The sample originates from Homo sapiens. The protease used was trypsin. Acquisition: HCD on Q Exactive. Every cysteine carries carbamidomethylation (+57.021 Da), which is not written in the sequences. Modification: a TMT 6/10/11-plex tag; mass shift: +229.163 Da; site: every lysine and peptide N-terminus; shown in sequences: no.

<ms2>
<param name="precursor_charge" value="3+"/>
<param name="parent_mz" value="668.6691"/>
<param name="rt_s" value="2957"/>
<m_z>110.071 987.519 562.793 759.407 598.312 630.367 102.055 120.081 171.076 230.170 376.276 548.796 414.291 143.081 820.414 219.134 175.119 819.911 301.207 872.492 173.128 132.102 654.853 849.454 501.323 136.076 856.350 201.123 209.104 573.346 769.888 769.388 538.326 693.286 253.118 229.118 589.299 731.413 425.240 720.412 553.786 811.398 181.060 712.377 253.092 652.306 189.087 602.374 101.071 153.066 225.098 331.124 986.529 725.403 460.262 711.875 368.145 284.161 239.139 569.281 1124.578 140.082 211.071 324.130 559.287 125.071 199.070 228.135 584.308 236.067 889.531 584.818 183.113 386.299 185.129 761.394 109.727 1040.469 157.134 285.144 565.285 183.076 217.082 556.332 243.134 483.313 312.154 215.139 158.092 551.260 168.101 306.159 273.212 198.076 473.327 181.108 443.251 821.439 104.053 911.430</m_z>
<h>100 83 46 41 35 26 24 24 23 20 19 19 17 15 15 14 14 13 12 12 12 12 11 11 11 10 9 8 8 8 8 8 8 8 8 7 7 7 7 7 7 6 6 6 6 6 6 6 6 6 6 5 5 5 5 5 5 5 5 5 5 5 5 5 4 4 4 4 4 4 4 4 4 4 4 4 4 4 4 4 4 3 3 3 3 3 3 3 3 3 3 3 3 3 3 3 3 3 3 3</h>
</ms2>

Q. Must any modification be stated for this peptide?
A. Yes, it has oxidation on M13.

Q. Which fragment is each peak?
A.
- y1 +I, 132.102
- y2 +S, 219.134
- b1 +A, 301.207
- b2 +I, 414.291
- b3 +S, 501.323
- b4 +E, 630.367
- b5 +E, 759.407
- b6 +L, 872.492
- b7 +D, 987.519
- b8 +H, 1124.578
- b8++, 562.793
- b9++ +A, 598.312
- b10++ +L, 654.853
- b11++ +N, 711.875
- b12++ +D, 769.388
- y2-H2O, 201.123
- b3-H2O, 483.313
- b8-H2O++, 553.786
- a1, 273.212
- a2, 386.299
- a3, 473.327
- a4, 602.374
- a5, 731.413
- internal AL-CO, 157.134
- internal TS-H2O, 171.076
- internal HA-CO, 181.108
- internal AL, 185.129
- internal TS, 189.087
- internal SE-H2O, 199.070
- internal HA, 209.104
- internal EL-CO, 215.139
- internal SE, 217.082
- internal DH-CO, 225.098
- internal LN, 228.135
- internal LD, 229.118
- internal EL, 243.134
- internal DH, 253.092
- internal DHA, 324.130
- immonium E, 102.055
- immonium M, 104.053
- immonium H, 110.071
- tag ion, 230.170
- b11++ isotope, 712.377
- b12++ isotope, 769.888

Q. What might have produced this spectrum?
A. AISEELDHALNDM(+15.99)TSI
P(correct): 99%
Probable co-eluting peptide: ETIFELEDQVEQHR (3+), giving y1 175.119, b2 460.262, y4 569.281, b3 573.346, b4 720.412, b5 849.454, y7 911.430, y8 1040.469